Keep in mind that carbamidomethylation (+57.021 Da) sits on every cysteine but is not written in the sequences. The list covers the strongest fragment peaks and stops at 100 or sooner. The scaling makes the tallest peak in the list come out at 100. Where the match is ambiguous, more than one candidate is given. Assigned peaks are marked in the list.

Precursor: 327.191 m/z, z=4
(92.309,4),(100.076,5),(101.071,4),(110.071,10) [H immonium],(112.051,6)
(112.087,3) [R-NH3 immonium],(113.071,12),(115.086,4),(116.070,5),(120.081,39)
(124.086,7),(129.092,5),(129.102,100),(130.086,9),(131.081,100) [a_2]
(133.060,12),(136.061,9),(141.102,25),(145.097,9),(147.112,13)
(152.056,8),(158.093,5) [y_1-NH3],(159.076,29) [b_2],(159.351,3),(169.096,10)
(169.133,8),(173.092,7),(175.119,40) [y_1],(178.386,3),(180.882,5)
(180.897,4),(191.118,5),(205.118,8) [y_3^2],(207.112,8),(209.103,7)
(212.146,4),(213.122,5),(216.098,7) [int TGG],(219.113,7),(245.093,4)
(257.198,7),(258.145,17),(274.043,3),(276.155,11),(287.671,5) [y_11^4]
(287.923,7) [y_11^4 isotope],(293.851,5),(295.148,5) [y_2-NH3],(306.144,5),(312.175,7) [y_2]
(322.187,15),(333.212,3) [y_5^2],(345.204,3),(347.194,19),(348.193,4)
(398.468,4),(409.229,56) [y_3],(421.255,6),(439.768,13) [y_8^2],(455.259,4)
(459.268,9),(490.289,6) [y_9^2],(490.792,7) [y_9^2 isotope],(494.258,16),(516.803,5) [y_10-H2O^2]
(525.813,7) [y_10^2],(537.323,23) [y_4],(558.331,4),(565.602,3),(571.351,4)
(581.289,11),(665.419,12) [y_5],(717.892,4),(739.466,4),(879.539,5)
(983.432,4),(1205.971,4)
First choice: SAPATGGVKKPHR
Confidence in the match: 99%
Modified residues: none; Intensity explained: 41%; Bond coverage: 9 of 12; Neutral mass: 1304.735 Da; Order not shown by the fragments: S1-A2, G6-V8

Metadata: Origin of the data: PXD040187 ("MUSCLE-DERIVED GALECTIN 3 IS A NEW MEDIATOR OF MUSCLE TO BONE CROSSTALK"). Species: Mus musculus. Cleavage enzyme: trypsin. Analysis was carried out on Q Exactive.